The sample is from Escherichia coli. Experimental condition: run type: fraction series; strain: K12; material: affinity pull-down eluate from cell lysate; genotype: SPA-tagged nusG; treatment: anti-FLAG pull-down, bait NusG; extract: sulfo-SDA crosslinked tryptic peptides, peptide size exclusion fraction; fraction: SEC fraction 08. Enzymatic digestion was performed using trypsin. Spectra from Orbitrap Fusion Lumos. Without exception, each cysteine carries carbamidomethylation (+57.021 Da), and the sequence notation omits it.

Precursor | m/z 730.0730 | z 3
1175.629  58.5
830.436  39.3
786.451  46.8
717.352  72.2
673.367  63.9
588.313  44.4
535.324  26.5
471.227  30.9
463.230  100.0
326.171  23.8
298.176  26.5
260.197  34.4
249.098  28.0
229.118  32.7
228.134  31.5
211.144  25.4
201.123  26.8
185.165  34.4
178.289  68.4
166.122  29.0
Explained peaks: y2 +LK at 260.197 | y4 +QF at 535.324 | y10 at 1175.629 | b2 +[Gln->pyro-Glu]-QH at 249.098 | b4 +IT at 463.230 | b6 +PI at 673.367 | b7 +L at 786.451 | int DL-CO at 201.123 | int PI at 211.144 | int IN at 228.134 | int DL at 229.118
What it could be: {"[Gln->pyro-Glu]-QHITPILINPDTDLVQFLK": 0.90}
Mods: cyclisation to pyroglutamate on the N-terminus
Chemical formula: C102H162N24O29
Monoisotopic mass: 2187.1940 Da
Explained intensity: 56%
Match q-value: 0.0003
Precursor neutral mass: 2187.197 Da
Order not fixed by the main ion series: Q1-H2, I3-T4, P5-I6, I8-N9, P10-V15, Q16-F17, L18-K19